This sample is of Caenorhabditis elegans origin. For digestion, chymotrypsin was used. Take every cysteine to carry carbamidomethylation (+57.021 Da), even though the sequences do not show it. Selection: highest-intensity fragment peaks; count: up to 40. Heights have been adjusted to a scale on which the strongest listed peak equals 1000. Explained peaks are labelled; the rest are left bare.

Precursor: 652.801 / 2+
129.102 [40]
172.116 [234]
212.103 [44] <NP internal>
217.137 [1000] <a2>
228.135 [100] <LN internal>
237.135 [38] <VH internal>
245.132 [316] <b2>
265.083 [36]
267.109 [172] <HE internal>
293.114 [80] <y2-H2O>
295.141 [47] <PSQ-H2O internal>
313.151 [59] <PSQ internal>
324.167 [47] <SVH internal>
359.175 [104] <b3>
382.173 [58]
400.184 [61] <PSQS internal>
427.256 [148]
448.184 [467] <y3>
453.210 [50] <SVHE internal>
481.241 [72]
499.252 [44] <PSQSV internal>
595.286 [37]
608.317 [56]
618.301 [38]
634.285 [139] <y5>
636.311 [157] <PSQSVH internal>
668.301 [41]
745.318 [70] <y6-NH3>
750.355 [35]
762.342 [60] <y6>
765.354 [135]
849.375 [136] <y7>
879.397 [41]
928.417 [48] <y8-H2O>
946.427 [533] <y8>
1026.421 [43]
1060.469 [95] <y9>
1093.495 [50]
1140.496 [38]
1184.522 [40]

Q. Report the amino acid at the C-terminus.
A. Tyrosine (Y).

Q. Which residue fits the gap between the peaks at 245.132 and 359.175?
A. Peak-to-peak difference 114.043; matches asparagine (N), residue mass 114.043.

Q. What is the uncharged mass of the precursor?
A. 1303.587 Da, the result of (m/z minus 1.00728) times 2.

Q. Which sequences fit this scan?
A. MLNPSQSVHEY
Reliability: near certain, 99%

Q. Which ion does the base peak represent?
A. That peak, m/z 217.137, is a2: the first 2 residues (ML), charge 1+, minus CO.

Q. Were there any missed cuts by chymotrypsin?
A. 1 skipped, after L2.

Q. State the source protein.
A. Elongation factor Ts, mitochondrial (tsfm-1, Q20819), residues 287 to 297.

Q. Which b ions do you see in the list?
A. b2 and b3.